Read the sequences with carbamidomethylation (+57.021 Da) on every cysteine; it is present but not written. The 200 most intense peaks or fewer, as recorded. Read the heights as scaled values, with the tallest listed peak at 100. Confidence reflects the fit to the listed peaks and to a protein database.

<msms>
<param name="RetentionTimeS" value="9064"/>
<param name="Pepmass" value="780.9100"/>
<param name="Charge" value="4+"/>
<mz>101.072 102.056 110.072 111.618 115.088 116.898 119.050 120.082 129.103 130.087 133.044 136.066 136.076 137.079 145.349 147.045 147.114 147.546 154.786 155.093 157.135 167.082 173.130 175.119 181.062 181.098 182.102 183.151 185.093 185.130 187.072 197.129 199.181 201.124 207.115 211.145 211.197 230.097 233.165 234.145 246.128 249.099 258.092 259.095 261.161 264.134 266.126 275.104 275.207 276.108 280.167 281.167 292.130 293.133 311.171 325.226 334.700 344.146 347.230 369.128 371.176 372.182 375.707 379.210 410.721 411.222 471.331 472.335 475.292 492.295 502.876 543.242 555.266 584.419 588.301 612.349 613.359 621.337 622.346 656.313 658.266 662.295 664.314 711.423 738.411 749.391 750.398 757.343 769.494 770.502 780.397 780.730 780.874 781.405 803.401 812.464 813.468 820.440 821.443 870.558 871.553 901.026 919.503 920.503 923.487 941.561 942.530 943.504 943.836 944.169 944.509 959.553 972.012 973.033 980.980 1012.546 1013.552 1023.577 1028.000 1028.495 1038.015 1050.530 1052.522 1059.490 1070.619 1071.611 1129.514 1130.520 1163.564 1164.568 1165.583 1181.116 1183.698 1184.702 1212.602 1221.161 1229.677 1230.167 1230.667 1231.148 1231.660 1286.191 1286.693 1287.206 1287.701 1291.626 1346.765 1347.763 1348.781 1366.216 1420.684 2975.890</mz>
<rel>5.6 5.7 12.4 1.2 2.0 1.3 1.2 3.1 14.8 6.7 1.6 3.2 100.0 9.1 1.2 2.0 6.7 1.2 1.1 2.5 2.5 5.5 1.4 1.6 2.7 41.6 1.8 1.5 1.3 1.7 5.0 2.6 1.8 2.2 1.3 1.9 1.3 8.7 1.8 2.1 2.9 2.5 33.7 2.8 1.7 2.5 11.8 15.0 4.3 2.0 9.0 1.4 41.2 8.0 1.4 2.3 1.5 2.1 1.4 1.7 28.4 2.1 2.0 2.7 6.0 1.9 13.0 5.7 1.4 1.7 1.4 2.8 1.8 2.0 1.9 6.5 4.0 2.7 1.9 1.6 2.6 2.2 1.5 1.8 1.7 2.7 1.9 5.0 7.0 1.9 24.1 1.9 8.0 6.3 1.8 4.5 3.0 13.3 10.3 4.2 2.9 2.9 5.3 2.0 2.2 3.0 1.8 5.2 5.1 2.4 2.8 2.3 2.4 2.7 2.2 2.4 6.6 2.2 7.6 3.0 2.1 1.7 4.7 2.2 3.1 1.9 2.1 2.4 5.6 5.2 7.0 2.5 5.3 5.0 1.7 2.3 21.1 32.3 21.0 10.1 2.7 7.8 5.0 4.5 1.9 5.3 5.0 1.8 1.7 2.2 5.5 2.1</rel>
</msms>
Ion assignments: y1 +K (147.11), y2 +K (275.21), y4 +PV (471.33), y5 +L (584.42), y7 +GQ (769.49), y9 +AT (941.56), y10 +E (1070.62), y11 +L (1183.70), y12 +Y (1346.77), y13+++ +K (492.30), y16++ +VIN (901.03), y21++ (1181.12), y22++ +P (1229.68), y23++ +L (1286.19), y24++ +C (1366.22), y25+++ +P (943.50), b2 +YQ (292.13), b5 +PCL (662.30), y1-H2O (129.10), y1-NH3 (130.09), y22-NH3++ (1221.16), b2-NH3 (275.10), b3-H2O (371.18), a2 (264.13), internal PS-H2O (167.08), internal LP-CO (183.15), internal PS (185.09), internal PV (197.13), internal LP (211.15), internal PC-CO (230.10), internal PC (258.09), internal PVK (325.23), internal EDV (344.15), internal PSTQE (543.24), internal PSTQED (658.27), Imm-Q (101.07), Imm-E (102.06), Imm-C(cam) (133.04), Imm-Y (136.08), Imm-Y M+1 (137.08), internal PC M+1 (259.10), b2-NH3 M+1 (276.11), b2 M+1 (293.13), b3-H2O M+1 (372.18), y4 M+1 (472.34), y7 M+1 (770.50), y25+++ M+1 (943.84), y25+++ M+2 (944.17), y25+++ M+3 (944.51), y11 M+1 (1184.70), y23++ M+1 (1286.69), y23++ M+2 (1287.21), y23++ M+3 (1287.70), y12 M+1 (1347.76)
Best match: YQPCLPSTQEDVINKYLEATGQLPVKK at M+1
Estimated confidence: very likely, 90%
Calculated mass: 3118.6009 Da; Share of listed intensity explained: 51%; Backbone bonds with an ion: 16 of 26; From protein: Elongation factor G, mitochondrial (GFM1, Q96RP9); Protein positions: 720-746; Observed mass: 3119.611 Da (M+1 peak); Residues the ladder does not order: Y1-Q2, S7-D11, V12-N14, A19-T20, G21-Q22, P24-V25

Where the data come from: The origin of the sample is Homo sapiens. Peptides were produced with trypsin as the protease. The peptide ions were fragmented by HCD.